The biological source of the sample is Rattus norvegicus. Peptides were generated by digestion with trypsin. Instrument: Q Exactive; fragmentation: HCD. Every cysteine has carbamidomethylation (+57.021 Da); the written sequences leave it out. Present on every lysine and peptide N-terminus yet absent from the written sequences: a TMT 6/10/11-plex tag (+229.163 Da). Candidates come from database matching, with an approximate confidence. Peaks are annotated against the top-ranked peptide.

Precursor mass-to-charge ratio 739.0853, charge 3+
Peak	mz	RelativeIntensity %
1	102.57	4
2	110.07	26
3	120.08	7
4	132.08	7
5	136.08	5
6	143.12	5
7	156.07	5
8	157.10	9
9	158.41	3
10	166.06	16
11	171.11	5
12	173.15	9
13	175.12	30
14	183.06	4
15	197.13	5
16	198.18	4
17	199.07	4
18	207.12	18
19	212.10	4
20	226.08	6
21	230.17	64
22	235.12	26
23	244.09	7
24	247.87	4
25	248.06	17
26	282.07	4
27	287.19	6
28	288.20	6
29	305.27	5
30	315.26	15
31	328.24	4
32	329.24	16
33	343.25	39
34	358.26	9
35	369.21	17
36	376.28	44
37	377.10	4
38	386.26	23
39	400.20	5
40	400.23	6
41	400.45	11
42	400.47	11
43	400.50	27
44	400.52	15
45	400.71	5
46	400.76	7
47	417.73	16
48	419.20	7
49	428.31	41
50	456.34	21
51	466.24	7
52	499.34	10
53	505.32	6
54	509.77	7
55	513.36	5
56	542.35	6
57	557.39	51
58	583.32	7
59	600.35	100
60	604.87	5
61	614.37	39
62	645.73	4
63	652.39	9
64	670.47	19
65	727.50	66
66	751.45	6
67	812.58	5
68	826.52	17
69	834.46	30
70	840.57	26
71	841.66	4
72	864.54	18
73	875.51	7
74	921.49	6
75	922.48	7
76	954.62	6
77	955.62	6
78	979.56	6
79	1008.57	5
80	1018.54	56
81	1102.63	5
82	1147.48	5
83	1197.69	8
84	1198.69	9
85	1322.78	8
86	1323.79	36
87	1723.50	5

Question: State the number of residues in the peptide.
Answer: Length: 18 residues.

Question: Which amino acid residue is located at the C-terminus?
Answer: Arginine (R)

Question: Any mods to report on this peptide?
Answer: None to report.

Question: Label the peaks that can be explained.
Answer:
y1 +R: 175.12
y2 +L: 288.20
y5 +PNT: 600.35
y6²⁺ +H: 369.21
y7 +P: 834.46
y7²⁺: 417.73
y8 +S: 921.49
y9 +P: 1018.54
y9²⁺: 509.77
b1 +I: 343.25
b2 +L: 456.34
b3 +T: 557.39
b4 +L: 670.47
b5 +G: 727.50
b6 +L: 840.57
b7 +N: 954.62
b9 +QD: 1197.69
y5-NH3: 583.32
a1: 315.26
a6: 812.58
int. LG-CO: 143.12
int. LG: 171.11
int. PH-CO: 207.12
int. PN: 212.10
int. PH: 235.12
int. QD: 244.09
int. PSPH: 419.20
imm H: 110.07
intact tag: 230.17
b7 M+1: 955.62
b9 M+1: 1198.69

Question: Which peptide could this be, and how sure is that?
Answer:
1. ILTLGLNQDPSPHPNTLR [99%]
Looks chimeric with: GVIDLVFEK (2+, m/z 739.46): y1 376.28, b2 386.26, b3 499.34, y2 505.32, b4 614.37, y3 652.39, y4 751.45, b6 826.52, y5 864.54, y6 979.56, b8 1102.63